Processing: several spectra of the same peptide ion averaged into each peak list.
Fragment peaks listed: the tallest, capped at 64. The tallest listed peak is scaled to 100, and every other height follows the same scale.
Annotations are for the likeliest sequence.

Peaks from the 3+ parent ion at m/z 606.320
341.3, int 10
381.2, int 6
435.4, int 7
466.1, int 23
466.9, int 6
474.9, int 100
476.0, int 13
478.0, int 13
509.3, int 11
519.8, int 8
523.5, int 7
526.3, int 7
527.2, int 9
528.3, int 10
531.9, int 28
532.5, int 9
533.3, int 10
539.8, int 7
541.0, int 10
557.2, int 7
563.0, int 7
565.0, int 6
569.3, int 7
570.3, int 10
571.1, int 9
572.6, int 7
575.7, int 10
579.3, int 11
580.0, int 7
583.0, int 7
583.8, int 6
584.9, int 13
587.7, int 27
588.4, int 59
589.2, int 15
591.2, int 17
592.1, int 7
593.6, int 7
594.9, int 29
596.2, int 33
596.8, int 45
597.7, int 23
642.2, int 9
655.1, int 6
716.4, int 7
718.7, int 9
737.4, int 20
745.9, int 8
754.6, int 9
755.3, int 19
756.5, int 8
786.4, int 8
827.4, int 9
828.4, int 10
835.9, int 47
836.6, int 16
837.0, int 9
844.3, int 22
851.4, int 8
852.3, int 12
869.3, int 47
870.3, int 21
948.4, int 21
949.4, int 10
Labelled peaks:
mz,ion
381.2,y(3)
435.4,b(8)^2+
474.9,y(8)^2+
509.3,y(4)
527.2,b(5)
531.9,y(9)^2+ or b(10)-18^2+
541.0,b(10)^2+
588.4,y(10)^2+
591.2,y(5)-17
592.1,y(5)-17 13C
596.2,b(11)-18^2+
642.2,b(6)
655.1,b(12)^2+
737.4,y(6) or b(7)-18
754.6,b(14)^2+
755.3,b(7)
835.9,b(15)^2+
851.4,y(7)
869.3,b(8)
870.3,b(8) 13C
948.4,y(8)
949.4,y(8) 13C
Best candidate: GKVELDINPNEVQAYK, secure
Mods: none; Bonds covered: 10 of 15; Protein: Isopentenyl-diphosphate delta-isomerase (idi1, Q10132); Residues: 163-178; Residues the ladder does not order: G1-L5, E11-V12

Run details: The sample analysed here came from Schizosaccharomyces pombe. The experiment used CID for fragmentation. Low-resolution MS/MS; allow 0.5 m/z on fragment masses.